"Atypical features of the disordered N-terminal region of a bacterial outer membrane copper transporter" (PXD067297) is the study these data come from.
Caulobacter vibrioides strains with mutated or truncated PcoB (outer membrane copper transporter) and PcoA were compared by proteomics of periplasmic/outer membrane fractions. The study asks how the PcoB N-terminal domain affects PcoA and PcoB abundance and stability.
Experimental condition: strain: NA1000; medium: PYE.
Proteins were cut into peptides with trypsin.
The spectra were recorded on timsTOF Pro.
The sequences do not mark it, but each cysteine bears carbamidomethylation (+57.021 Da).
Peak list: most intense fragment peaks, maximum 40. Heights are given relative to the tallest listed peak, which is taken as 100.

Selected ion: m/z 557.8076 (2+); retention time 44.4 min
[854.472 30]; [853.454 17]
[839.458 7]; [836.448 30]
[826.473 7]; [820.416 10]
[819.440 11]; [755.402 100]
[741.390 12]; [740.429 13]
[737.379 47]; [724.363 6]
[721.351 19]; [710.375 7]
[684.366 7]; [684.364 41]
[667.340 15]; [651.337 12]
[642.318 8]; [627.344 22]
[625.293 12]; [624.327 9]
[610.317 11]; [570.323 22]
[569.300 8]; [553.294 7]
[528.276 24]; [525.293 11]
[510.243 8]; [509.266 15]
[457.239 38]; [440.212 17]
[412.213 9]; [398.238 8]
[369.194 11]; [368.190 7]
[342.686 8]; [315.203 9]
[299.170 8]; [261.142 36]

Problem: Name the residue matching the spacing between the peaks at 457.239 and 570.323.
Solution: The peaks are 113.084 apart, matching leucine or isoleucine (L/I) with residue mass 113.084.

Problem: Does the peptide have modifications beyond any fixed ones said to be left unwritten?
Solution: The answer is no.

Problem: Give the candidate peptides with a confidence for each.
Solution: {"NLTGAINAVIE": 0.99}

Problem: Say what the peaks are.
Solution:
| m/z | ion |
|---|---|
| 261.142 | y_2 |
| 457.239 | b_5 |
| 570.323 | b_6 |
| 684.366 | b_7 |
| 755.402 | b_8 |
| 854.472 | b_9 |
| 368.190 | b_4-18 |
| 440.212 | b_5-17 |
| 553.294 | b_6-17 |
| 667.340 | b_7-17 |
| 826.473 | a_9 |
| 299.170 | int. AIN |
| 398.238 | int. INAV |

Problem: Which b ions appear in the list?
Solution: b5, b6, b7, b8 and b9.